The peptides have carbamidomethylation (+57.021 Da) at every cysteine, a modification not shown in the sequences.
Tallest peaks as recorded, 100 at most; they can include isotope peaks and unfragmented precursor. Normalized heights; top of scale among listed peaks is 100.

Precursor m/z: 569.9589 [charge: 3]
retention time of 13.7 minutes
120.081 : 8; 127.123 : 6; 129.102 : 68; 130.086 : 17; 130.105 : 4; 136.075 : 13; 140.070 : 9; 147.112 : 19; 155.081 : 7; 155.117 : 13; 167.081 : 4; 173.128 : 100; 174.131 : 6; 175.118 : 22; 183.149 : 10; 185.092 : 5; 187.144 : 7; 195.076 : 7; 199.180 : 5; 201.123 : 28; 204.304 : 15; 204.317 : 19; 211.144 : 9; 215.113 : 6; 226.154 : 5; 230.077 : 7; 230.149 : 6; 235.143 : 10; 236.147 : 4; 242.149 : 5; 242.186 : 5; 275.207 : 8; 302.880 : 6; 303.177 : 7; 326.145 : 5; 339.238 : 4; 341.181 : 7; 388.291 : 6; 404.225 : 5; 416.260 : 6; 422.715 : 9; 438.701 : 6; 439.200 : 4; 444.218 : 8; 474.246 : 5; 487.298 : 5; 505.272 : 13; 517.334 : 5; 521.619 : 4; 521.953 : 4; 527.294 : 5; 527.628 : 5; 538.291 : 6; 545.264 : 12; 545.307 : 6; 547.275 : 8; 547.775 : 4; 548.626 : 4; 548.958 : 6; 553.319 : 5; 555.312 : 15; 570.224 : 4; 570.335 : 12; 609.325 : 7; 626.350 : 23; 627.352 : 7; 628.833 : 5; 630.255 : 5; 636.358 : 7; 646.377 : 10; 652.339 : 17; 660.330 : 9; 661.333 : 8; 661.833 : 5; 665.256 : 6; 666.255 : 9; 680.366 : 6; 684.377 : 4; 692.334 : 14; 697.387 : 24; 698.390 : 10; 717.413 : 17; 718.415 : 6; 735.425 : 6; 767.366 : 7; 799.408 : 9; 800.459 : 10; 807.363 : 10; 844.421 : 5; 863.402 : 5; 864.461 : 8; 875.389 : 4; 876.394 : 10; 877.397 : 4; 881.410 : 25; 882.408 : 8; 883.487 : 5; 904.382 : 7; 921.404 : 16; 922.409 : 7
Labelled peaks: 147.112 is y1 | 275.207 is y2 | 388.291 is y3 | 517.334 is y4 | 646.377 is y5 | 717.413 is y6 | 242.149 is b2 | 844.421 is b8 | 422.715 is b8 2+ | 129.102 is y1-H2O | 130.086 is y1-NH3 | 548.626 is p-CH4SO 3+ | 130.105 is y1-H2O M+1 | 548.958 is p-CH4SO 3+ M+1 | 718.415 is y6 M+1
Leading candidate: K(+42.01)AITDAAMM(+15.99)AEELKK 20%; (+42.01)-KAITDAAMM(+15.99)AEELKK 15%
The site of the modification is ambiguous.

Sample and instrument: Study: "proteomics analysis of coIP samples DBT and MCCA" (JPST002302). Species sampled: Mus musculus. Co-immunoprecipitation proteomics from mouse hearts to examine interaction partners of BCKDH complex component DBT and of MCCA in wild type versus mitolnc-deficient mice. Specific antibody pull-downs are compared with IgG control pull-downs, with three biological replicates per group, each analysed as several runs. Proteins were cut into peptides with trypsin. Instrument: Q Exactive (fragmentation by HCD).